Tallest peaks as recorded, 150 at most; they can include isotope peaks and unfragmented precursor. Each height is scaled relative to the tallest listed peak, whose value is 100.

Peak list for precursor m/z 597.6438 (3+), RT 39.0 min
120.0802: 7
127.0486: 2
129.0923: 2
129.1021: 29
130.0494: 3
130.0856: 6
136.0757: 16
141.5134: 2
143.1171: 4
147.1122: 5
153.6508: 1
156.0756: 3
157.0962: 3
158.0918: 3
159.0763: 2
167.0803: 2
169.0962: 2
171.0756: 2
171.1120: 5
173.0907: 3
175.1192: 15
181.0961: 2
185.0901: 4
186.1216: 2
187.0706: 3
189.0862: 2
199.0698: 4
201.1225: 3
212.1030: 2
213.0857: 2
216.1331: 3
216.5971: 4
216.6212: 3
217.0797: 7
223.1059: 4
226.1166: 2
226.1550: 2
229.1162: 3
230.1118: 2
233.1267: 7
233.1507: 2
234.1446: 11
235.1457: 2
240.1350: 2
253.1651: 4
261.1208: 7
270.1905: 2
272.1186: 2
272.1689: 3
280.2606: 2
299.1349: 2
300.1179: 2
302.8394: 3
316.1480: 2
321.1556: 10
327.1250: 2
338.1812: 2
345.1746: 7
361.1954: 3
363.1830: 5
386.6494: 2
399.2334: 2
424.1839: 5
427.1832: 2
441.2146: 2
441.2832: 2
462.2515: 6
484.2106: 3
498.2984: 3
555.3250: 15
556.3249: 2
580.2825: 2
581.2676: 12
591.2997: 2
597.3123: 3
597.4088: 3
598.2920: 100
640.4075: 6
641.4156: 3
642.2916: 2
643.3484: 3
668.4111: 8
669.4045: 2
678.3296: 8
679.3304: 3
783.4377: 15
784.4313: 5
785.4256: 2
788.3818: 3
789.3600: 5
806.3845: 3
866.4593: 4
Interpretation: LREVGIDTTQSEVESK - confident
Mods: none
Matched intensity: 34%
Bonds covered: 13 of 15
Identified fragments:
- 129.1021: y1-H2O
- 130.0856: y1-NH3
- 147.1122: y1
- 173.0907: y3-H2O^2
- 216.1331: y2-H2O
- 234.1446: y2
- 235.1457: y2 iso1
- 253.1651: b2-NH3
- 270.1905: b2
- 316.1480: internal-SEV
- 345.1746: y3-H2O
- 363.1830: y3
- 399.2334: b3
- 462.2515: y4
- 498.2984: b4
- 555.3250: b5
- 556.3249: b5 iso1
- 591.2997: y5
- 640.4075: a6
- 641.4156: a6 iso1
- 668.4111: b6
- 678.3296: y6
- 679.3304: y6 iso1
- 783.4377: b7
- 788.3818: y7-H2O
- 789.3600: y7-NH3
- 806.3845: y7
- 866.4593: b8-H2O

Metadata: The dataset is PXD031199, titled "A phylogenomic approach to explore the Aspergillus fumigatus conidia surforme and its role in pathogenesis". Experimental condition: material: conidial surface peptides (trypsin shaving); medium: potato dextrose agar. Protein digestion was performed with trypsin. Analysis was carried out on Q Exactive HF.